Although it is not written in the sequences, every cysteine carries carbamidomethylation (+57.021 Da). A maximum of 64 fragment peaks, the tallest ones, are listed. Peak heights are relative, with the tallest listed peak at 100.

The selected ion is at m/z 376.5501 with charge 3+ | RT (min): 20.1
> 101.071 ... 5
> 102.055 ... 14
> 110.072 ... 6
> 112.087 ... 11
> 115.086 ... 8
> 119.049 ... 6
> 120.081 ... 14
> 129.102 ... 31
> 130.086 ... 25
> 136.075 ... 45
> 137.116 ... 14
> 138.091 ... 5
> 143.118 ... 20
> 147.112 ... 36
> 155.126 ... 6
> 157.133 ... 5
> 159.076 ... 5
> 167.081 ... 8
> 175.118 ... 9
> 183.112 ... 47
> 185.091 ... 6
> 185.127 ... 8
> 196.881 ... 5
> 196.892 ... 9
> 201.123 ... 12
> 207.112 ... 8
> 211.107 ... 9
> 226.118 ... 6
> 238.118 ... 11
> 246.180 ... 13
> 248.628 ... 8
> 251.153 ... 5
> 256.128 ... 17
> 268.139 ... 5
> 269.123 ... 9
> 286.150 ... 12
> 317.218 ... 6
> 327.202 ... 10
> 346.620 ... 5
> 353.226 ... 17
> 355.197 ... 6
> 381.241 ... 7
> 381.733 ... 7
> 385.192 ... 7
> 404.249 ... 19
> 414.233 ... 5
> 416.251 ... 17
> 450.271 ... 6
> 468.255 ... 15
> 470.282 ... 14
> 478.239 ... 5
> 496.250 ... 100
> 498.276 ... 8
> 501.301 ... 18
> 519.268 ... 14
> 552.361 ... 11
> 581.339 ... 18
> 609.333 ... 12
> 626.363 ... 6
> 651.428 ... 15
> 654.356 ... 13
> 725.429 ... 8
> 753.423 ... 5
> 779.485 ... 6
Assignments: 147.11 (y1+), 246.18 (y2+), 317.22 (y3+), 404.25 (y4+), 501.30 (y5+), 251.15 (y5++), 450.27 (y8++), 129.10 (y1-H2O+), 130.09 (y1-NH3+), 211.11 (b2-H2O+), 496.25 (b4-H2O+), 248.63 (b4-H2O++), 609.33 (b5-H2O+), 102.06 (a1+), 201.12 (a2+), 238.12 (int. PSA-H2O), 256.13 (int. PSA), 355.20 (int. PSAV), 112.09 (R-NH3 immonium)
Sequence: EVERLPSAVK (very strong, 99%)
Formula: C49H86N14O16
Monoisotopic mass: 1126.6346 Da
Error: -5.4 ppm
Share of listed intensity explained: 43%
Backbone bonds with an ion: 6 of 9
Protein: Cytoplasmic dynein 2 heavy chain 1 (DYNC2H1, Q8NCM8)
Protein positions: 895-904
Protein's organism: Homo sapiens
Order not shown by the fragments: E1-V2, E3-L5

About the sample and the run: Taxon: Homo sapiens. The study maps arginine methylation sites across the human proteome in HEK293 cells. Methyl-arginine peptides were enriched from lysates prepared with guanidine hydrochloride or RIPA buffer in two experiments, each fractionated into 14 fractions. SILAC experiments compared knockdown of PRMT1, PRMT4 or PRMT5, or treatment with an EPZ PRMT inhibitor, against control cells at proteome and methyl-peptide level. Recorded for this sample: strain: HEK293; material: cells; extract: total proteome; method: SILAC labelling; fraction: 04. The digesting enzyme was trypsin. The fragments were produced by HCD.